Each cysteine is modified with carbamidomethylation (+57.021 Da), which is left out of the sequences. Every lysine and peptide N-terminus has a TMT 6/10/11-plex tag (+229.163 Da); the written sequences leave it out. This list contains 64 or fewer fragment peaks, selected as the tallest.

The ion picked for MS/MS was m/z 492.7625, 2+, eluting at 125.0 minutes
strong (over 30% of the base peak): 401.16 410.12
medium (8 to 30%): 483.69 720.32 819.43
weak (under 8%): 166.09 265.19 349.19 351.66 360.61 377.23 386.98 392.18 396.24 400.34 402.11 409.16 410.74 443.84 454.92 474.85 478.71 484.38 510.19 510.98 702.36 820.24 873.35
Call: SSATGSVF - very high
Mods: only the fixed ones; Molecular formula: C40[13C]4H70N9[15N]O15; Error: -2.3 ppm; Backbone bonds with an ion: 2 of 7; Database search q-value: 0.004; From protein: trans-L-3-hydroxyproline dehydratase (L3hypdh, A6HC29); Observed mass: 983.510 Da
Fragment annotation: [(483.69, "parent-H2O++"), (819.43, "b7+"), (720.32, "b6+"), (702.36, "b6-H2O+"), (166.09, "y1+"), (265.19, "y2+"), (820.24, "b7+ isotope")]

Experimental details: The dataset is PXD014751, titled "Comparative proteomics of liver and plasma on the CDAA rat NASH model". The sample comes from Rattus norvegicus. Sample details: strain: Han Wistar (RjHan:WI); time: 12 weeks on diet; diet: CDAA and CSAA animals mixed in one TMT plex. The digest was prepared with trypsin. MS/MS on Orbitrap Fusion Lumos, fragmentation by CID. Low-resolution MS/MS; allow 0.5 m/z on fragment masses.